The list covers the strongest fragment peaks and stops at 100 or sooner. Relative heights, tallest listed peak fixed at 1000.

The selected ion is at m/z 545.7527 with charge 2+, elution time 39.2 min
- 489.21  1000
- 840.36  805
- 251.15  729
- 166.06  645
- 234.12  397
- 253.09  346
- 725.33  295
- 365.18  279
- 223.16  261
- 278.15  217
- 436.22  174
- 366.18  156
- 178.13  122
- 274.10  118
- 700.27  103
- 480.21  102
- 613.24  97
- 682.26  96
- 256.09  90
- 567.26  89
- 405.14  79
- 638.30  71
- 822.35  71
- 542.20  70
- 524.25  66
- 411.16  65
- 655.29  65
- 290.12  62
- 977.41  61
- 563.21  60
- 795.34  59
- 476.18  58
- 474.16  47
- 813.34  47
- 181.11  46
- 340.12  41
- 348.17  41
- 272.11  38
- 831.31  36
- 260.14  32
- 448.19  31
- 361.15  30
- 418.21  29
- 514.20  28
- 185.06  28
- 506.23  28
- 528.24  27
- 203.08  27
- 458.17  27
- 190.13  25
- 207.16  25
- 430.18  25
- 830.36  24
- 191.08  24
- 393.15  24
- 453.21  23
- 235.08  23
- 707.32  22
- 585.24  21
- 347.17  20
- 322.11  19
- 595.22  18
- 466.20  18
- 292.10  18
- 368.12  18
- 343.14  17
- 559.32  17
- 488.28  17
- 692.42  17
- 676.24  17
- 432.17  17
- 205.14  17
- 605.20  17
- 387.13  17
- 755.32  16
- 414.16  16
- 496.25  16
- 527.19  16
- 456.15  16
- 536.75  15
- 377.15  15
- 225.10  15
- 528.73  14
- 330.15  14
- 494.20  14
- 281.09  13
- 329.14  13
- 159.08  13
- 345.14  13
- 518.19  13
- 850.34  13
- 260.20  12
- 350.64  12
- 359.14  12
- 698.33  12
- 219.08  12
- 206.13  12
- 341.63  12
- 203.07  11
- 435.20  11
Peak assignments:
- y2, 278.15
- y3, 365.18
- y4, 436.22
- y5, 567.26
- y6, 638.30
- y7, 725.33
- y8, 840.36
- y9, 977.41
- y9++, 489.21
- b2, 251.15
- b3, 366.18
- b4, 453.21
- b5, 524.25
- b6, 655.29
- y2-H2O, 260.14
- y3-H2O, 347.17
- y4-H2O, 418.21
- y7-H2O, 707.32
- y8-H2O, 822.35
- y9-H2O++, 480.21
- b3-H2O, 348.17
- b4-H2O, 435.20
- b5-H2O, 506.23
- b8-H2O, 795.34
- a2, 223.16
- a5, 496.25
- precursor-H2O++, 536.75
- internal SA, 159.08
- internal DS-H2O, 185.06
- internal SM-CO, 191.08
- internal DS, 203.07
- internal AM, 203.08
- internal SM, 219.08
- internal HD-CO, 225.10
- internal HD, 253.09
- internal DSA-H2O, 256.09
- internal SAM-H2O, 272.11
- internal DSA, 274.10
- internal SAM, 290.12
- internal HDS-H2O, 322.11
- internal HDS, 340.12
- internal SAMA, 361.15
- internal DSAM, 405.14
- internal HDSA, 411.16
Peptide: IHDSAMASMK
Certainty: very strong
Molecular formula: C44H75N13O15S2; Monoisotopic mass: 1089.4947 Da; Precursor mass error: -3.5 ppm; Share of listed intensity explained: 69%; Backbone bonds with an ion: 8 of 9; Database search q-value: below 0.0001; Measured neutral mass: 1089.491 Da; Residues the ladder does not order: M9-K10

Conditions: The study covers Alteromonas macleodii and Ruegeria pomeroyi DSS-3. Experimental condition: strain: DSS-3; material: cells; medium: acetate. Digestion protease: trypsin. The instrument used was Orbitrap Fusion.